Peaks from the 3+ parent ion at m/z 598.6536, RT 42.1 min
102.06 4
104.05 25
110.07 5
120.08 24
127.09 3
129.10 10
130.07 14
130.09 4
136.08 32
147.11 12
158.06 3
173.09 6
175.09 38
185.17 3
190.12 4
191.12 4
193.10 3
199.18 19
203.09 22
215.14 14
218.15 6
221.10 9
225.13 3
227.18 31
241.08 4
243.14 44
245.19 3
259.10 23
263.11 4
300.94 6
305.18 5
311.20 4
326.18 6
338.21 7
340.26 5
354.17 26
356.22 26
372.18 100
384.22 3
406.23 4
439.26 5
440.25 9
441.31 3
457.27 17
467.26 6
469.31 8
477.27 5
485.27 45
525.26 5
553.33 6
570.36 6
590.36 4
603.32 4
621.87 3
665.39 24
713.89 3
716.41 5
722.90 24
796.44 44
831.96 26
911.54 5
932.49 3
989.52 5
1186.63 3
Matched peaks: 796.44: y15^2, 175.09: a2, 831.96: y16^2, 104.05: immonium M, 665.39: y13^2, 120.08: immonium F, 722.90: y14^2, 203.09: b2, 147.11: y1, 129.10: y1-H2O, 218.15: y2, 477.27: y5, 305.18: y3, 406.23: y4, 130.09: y1-NH3, 590.36: y6, 621.87: y12^2, 713.89: y14-H2O^2
ID: MAFDSSNRPVVIATSAK
Confidence: secure, 99%
Lower-ranked matches: none
Modified residues: none | Elemental formula: C77H128N22O25S | Precursor error: +13.8 ppm | Backbone bonds with an ion: 11 of 16 | Source protein: ATP-binding cassette domain-containing protein (C122C_0971, A0A9Q3SYP0) | Protein's organism: Leuconostoc gasicomitatum | Residues the ladder does not order: S6-V11

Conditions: Conditions of this sample: material: bacterial cells; medium: meat simulation medium; time: exponential growth phase. Protein digestion was performed with trypsin. For these measurements the instrument was Q Exactive HF-X and fragmentation was done by HCD.